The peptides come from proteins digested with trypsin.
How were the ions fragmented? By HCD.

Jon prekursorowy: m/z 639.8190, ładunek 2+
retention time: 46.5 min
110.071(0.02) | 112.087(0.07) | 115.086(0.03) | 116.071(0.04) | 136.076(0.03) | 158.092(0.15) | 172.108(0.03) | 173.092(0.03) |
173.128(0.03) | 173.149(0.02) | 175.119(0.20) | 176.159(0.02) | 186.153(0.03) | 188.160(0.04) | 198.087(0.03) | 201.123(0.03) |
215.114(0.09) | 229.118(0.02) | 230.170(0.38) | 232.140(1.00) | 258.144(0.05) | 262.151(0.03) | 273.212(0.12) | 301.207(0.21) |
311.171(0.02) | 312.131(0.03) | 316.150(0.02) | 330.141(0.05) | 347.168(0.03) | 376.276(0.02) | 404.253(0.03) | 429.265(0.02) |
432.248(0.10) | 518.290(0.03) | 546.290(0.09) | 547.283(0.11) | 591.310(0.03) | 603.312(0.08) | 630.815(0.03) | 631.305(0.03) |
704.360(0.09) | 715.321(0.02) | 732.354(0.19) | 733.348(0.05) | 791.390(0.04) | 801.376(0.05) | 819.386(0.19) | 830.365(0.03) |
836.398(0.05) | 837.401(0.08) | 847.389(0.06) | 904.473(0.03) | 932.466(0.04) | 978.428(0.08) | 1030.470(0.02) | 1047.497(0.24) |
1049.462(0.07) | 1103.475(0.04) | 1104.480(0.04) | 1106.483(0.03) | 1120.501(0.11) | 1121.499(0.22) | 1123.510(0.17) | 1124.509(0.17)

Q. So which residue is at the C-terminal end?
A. R (arginine).

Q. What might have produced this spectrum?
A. [+229.1629]-AMNGESLDGR
Assignment confidence: 99%

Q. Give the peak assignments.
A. 112.087 immonium R-NH3 | 158.092 y1-NH3 | 173.128 internal SL-CO | 175.119 y1 | 201.123 internal SL | 215.114 y2-NH3 | 229.118 internal LD | 230.170 tag ion | 232.140 y2 | 273.212 a1 | 301.207 b1 | 316.150 internal SLD | 330.141 y3-NH3 | 347.168 y3 | 404.253 a2 | 432.248 b2 | 518.290 a3 | 546.290 b3 | 547.283 y5 | 603.312 b4 | 630.815 prec-H2O++ | 631.305 prec-NH3++ | 704.360 a5 | 715.321 b5-NH3 | 732.354 b5 | 733.348 y7 | 791.390 a6 | 801.376 b6-H2O | 819.386 b6 | 830.365 y8-NH3 | 847.389 y8 | 904.473 a7 | 932.466 b7 | 978.428 y9 | 1030.470 b8-NH3 | 1047.497 b8

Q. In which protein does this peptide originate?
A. RNA-binding protein 3 (RBM3, P98179), residues 66 to 75.

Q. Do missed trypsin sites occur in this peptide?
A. No.